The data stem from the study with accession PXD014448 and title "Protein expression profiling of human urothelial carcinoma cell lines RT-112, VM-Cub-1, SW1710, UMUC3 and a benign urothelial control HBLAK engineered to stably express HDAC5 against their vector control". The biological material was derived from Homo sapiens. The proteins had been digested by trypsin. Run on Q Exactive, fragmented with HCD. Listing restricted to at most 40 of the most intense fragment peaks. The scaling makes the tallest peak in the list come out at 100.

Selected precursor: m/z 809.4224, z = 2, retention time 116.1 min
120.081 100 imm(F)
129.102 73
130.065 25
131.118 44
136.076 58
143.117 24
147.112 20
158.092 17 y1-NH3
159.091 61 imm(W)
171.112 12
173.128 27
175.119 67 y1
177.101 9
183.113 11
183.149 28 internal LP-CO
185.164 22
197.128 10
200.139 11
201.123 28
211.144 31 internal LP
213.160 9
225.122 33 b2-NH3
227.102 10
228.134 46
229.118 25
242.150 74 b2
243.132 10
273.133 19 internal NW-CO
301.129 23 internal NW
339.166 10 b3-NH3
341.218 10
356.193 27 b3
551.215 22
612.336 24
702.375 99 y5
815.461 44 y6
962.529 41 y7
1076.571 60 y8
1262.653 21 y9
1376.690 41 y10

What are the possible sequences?
LQNWNFLPLWMR (confidence 99%)